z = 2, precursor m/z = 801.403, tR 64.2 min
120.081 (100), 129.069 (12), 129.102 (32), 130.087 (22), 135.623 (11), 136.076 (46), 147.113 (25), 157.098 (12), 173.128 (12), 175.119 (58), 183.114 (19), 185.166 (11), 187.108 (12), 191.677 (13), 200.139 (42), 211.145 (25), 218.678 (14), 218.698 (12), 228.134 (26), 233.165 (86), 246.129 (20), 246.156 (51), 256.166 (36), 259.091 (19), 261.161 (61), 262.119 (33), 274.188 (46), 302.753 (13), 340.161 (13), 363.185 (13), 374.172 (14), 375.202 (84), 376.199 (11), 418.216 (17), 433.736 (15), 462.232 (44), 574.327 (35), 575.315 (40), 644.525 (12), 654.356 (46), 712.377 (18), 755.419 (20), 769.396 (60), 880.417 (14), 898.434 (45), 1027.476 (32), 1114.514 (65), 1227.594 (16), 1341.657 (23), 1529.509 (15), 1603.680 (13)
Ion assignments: 175.119 y1 +R; 246.156 y2 +A; 462.232 y4 +SE; 712.377 y6 +HL; 769.396 y7 +G; 898.434 y8 +E; 1114.514 y10 +SE; 1341.657 y12 +NL; 261.161 b2 +LF; 375.202 b3 +N; 575.315 b5 +LS; 1027.476 b9; 1227.594 b11 +LS; 376.199 y7-H2O++; 880.417 y8-H2O; 233.165 a2; 200.139 internal NL-CO; 228.134 internal NL; 259.091 internal EE; 262.119 internal FN; 120.081 imm F
Call: LFNLSEEGHLSEAR
Estimated probability: 99%
PTMs: none; Formula: C69H108N20O24; Intensity explained: 61%; From protein: 6-phosphogluconolactonase (pgl, B4ESU1); Neutral mass: 1600.791 Da

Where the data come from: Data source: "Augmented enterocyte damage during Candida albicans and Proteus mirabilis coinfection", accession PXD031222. The study covers Candida albicans and Proteus mirabilis HI4320. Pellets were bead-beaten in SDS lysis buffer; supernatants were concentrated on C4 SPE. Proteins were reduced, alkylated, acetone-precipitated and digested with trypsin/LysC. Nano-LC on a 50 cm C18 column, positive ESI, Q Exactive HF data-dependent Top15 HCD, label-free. Sample details: strain: HI4320; medium: KBM cell culture medium; treatment: none (unconditioned medium); time: 5 h. The peptides result from digestion with trypsin. Source instrument: Q Exactive HF.